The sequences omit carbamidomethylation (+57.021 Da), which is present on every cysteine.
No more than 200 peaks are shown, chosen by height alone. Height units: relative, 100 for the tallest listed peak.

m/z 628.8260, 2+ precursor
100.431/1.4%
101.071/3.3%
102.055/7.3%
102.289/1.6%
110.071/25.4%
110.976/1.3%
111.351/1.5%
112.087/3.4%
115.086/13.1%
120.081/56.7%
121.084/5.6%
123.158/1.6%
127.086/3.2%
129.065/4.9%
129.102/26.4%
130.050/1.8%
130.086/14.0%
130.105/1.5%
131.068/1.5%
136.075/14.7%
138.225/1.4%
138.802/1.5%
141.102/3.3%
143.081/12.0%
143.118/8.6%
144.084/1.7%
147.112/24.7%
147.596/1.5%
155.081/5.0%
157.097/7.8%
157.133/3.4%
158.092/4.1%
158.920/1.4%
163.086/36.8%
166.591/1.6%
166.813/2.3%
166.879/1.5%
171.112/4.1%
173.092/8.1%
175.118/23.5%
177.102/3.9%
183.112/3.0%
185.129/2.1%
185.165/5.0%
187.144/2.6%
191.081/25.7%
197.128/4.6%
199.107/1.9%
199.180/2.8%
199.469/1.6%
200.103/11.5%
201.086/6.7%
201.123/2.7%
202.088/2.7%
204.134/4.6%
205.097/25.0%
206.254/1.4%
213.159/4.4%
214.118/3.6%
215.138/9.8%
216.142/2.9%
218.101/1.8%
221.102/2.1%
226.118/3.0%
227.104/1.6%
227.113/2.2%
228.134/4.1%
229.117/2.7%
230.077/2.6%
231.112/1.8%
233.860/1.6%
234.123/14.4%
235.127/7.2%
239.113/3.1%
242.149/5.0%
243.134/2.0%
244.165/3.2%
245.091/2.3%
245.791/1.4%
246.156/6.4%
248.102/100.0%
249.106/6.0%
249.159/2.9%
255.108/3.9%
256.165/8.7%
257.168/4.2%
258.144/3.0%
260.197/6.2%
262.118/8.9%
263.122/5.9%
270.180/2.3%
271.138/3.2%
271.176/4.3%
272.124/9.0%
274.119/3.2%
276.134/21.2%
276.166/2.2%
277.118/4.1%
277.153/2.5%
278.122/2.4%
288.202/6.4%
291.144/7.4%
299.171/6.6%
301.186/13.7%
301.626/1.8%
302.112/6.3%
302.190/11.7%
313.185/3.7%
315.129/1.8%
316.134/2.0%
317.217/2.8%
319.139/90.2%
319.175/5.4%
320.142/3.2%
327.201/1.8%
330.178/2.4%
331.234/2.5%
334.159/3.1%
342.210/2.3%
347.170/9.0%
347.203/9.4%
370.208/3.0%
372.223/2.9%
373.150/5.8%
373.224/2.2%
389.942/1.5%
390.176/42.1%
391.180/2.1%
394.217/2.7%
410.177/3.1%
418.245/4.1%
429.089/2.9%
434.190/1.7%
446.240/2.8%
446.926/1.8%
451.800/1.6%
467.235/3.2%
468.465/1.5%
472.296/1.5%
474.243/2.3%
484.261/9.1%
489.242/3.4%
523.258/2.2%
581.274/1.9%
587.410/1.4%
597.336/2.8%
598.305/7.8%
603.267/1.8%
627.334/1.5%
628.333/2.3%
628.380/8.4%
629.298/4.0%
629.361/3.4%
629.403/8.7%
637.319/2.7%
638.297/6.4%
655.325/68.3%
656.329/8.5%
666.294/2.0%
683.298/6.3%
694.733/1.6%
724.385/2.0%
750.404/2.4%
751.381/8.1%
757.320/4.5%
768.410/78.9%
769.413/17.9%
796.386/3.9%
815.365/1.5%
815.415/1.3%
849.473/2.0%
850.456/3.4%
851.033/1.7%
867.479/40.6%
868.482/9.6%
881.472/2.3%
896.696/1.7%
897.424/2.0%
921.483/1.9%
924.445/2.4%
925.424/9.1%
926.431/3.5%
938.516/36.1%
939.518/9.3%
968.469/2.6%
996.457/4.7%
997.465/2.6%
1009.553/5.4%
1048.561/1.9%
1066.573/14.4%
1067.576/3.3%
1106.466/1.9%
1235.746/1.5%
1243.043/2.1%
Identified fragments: y1 at 175.118 | y2 at 246.156 | y3 at 347.203 | y4 at 484.261 | y5 at 598.305 | y6 at 655.325 | y7 at 768.410 | y8 at 867.479 | y9 at 938.516 | y10 at 1009.553 | y11 at 1066.573 | b1 at 191.081 | b2 at 248.102 | b3 at 319.139 | b4 at 390.176 | b5 at 489.242 | y1-NH3 at 158.092 | y3-NH3 at 330.178 | y4-NH3 at 467.235 | y5-NH3 at 581.274 | y6-H2O at 637.319 | y6-NH3 at 638.297 | y7-H2O at 750.404 | y7-NH3 at 751.381 | y8-H2O at 849.473 | y8-NH3 at 850.456 | y9-NH3 at 921.483 | y11-H2O at 1048.561 | a1 at 163.086 | a3 at 291.144 | GA-CO internal at 101.071 | AA-CO internal at 115.086 | GA internal at 129.065 | AA internal at 143.081 | AV-CO internal at 143.118 | TA-H2O internal at 155.081 | AV internal at 171.112 | TA internal at 173.092 | VL-CO internal at 185.165 | GAA internal at 200.103 | VL internal at 213.159 | HT-H2O internal at 221.102 | HT internal at 239.113 | AAV internal at 242.149 | VLG internal at 270.180 | GAAV internal at 299.171 | GNHT internal at 410.177 | H immonium at 110.071 | R-NH3 immonium at 112.087 | F immonium at 120.081 | F immonium 13C at 121.084 | AA internal 13C at 144.084 | b2 13C at 249.106 | b3 13C at 320.142 | b4 13C at 391.180 | y6 13C at 656.329 | y7 13C at 769.413 | y8 13C at 868.482 | y9 13C at 939.518 | y11 13C at 1067.576
Sequences that fit:
* [+43.0058]-FGAAVLGNHTAR	99%
Modifications: carbamylation on the N-terminus
Molecular formula: C54H85N19O16
Mass error: -3.8 ppm
Bond coverage: 11 of 11
Protein's organism: Homo sapiens
Order taken from the database: none

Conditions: organism=Homo sapiens. The sample was digested using trypsin. Fragmentation by HCD.